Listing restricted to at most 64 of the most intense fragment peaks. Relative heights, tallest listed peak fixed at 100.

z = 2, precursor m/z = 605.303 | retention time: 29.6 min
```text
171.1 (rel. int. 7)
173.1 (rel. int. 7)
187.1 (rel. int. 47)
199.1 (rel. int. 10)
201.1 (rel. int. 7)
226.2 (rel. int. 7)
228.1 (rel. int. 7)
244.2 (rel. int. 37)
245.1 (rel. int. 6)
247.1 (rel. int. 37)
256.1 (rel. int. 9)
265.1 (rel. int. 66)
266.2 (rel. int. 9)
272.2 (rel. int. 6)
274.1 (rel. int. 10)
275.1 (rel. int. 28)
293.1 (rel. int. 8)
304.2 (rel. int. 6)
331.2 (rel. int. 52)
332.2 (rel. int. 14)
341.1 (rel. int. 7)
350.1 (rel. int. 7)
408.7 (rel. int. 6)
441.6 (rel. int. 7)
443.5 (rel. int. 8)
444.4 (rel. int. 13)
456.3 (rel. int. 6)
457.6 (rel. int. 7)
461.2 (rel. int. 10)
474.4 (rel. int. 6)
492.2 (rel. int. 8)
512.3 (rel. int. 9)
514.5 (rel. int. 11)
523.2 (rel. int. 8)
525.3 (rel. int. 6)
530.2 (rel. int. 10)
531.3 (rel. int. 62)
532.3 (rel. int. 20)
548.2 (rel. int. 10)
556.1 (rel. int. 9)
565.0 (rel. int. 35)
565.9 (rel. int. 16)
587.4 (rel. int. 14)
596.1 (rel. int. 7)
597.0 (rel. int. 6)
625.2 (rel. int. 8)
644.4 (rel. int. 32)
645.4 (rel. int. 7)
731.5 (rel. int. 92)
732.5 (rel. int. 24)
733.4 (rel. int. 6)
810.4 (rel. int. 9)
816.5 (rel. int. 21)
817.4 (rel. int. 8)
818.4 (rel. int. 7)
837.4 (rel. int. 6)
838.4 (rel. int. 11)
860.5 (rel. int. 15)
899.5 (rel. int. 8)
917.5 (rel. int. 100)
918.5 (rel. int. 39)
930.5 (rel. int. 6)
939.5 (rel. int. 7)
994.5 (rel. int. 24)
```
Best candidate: EYGESLSISPK, probability 99%
Modified residues: none | Chemical formula: C53H84N12O20 | Monoisotopic mass: 1208.5925 Da | Explained intensity: 57% | Precursor neutral mass: 1208.591 Da | Order not fixed by the main ion series: E1-Y2, P10-K11
Peak labels: 917.5 -> y9; 731.5 -> y7; 265.1 -> a2; 531.3 -> y5; 331.2 -> y3; 918.5 -> y9 isotope; 244.2 -> y2; 644.4 -> y6; 275.1 -> b2-H2O; 732.5 -> y7 isotope; 532.3 -> y5 isotope; 860.5 -> y8; 444.4 -> y4; 461.2 -> b4-H2O; 548.2 -> b5-H2O; 293.1 -> b2; 899.5 -> y9-H2O; 226.2 -> y2-H2O; 350.1 -> b3; 645.4 -> y6 isotope

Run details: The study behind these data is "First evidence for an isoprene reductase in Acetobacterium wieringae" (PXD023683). Conditions of this sample: organism: enrichment culture (Acetobacterium wieringae and Comamonas sp.); material: cells; medium: H2/bicarbonate minimal medium; treatment: no isoprene; time: 10 days. The digestion used trypsin. These are HCD spectra acquired on Orbitrap Fusion Lumos. Fragment m/z values are accurate only to about 0.5.